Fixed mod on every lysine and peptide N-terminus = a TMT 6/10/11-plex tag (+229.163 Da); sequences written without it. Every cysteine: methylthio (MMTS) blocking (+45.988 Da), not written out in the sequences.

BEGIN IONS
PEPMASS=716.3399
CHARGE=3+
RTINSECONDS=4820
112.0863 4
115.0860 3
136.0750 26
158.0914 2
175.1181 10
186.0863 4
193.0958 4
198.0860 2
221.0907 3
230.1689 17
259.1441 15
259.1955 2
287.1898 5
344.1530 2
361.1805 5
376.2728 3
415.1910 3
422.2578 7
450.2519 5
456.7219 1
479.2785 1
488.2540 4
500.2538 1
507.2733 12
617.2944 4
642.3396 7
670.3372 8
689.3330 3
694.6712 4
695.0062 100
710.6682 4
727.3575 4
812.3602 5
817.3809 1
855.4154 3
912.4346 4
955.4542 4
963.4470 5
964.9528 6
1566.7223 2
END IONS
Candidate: GYGYGQGAGTLNM(+15.99)DRGER (prob. 0.99)
Molecular formula: C86[13C]4H140N27[15N]O31S | Theoretical neutral mass: 2146.0065 Da | Error: -4.0 ppm | Intensity explained: 84% | Bond coverage: 10 of 17 | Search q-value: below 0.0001 | Neutral mass: 2145.998 Da | Order taken from the database: A8-D14, G16-E17
Interpreted peaks:
112.0863,Imm-R-NH3
136.0750,Imm-Y
158.0914,y1-NH3
175.1181,y1
186.0863,internal GAG
230.1689,tag ion
259.1441,y4²⁺
259.1955,a1
287.1898,b1
344.1530,y3-NH3
361.1805,y3
422.2578,a2
450.2519,b2
479.2785,a3
500.2538,y4-NH3
507.2733,b3
642.3396,a4
670.3372,b4
695.0062,precursor-CH4SO³⁺
710.6682,precursor-NH3³⁺
727.3575,b5
812.3602,y15-NH3²⁺
855.4154,b6
912.4346,b7
1566.7223,b14-CH4SO

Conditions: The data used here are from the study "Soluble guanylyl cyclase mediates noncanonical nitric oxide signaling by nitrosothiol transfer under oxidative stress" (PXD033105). Organisms in this study: Mus musculus and Rattus norvegicus. The study asks how soluble guanylyl cyclase (GC1) alpha subunit transfers nitrosothiols to other proteins (transnitrosation) under oxidative stress, including to oxidized thioredoxin 1 and RhoA. Cysteine S-nitrosation targets were identified by TMT-labelled quantitative proteomics with biotin-switch enrichment of modified peptides. Cleaved with trypsin. Instrument | Q Exactive HF.